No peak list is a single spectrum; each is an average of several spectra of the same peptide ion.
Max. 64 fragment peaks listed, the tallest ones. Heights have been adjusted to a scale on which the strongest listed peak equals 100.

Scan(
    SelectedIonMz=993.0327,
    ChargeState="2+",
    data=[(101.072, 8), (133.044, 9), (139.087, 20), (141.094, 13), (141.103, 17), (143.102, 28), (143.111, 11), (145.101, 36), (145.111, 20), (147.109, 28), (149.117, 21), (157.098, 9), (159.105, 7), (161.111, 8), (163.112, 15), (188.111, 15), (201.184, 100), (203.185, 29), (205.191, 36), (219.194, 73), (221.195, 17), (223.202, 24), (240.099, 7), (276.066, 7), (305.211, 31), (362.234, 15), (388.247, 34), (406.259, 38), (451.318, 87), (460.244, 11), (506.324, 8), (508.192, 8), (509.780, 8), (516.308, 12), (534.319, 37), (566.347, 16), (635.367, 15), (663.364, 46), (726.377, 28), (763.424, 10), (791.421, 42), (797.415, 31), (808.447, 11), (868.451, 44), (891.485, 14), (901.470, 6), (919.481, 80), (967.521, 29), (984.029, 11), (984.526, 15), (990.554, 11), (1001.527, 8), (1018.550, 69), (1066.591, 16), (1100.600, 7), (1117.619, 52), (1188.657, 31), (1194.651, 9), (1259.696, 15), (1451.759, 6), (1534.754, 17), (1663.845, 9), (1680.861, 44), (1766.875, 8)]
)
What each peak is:
101.072 → Imm-Q
133.044 → Imm-C(cam)
276.066 → int. C[Carbamidomethyl]D
305.211 → cleaved tag
406.259 → b_1
451.318 → y_1
506.324 → a_2
516.308 → b_2-18
534.319 → b_2
566.347 → y_2
635.367 → a_3
663.364 → b_3
726.377 → y_3
763.424 → a_4
791.421 → b_4
797.415 → y_4
868.451 → y_5
891.485 → a_5
901.470 → b_5-18
919.481 → b_5
967.521 → y_6
984.029 → p-18(2+)
984.526 → p-17(2+)
990.554 → a_6
1001.527 → b_6-17
1018.550 → b_6
1066.591 → y_7
1100.600 → b_7-17
1117.619 → b_7
1188.657 → b_8
1194.651 → y_8
1259.696 → b_9
1451.759 → y_10
1534.754 → b_11
Top hit: [iTRAQ8plex]-TQEQQVVAAC[Carbamidomethyl]DK[iTRAQ8plex]
Match probability: 0.99
Competing matches: none
Mods: an iTRAQ 8-plex tag on the N-terminus, carbamidomethylation on C10 and an iTRAQ 8-plex tag on K12 | Formula: C69[13C]14H141N23[15N]2O28S | Theoretical neutral mass: 1984.0509 Da | Matched intensity: 56% | Bond coverage: 11 of 11 | Protein match: Transaldolase A (talA, P0A867) | Order not fixed by the main ion series: none

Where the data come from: The sample is from Escherichia coli. Ion dissociation was performed by HCD.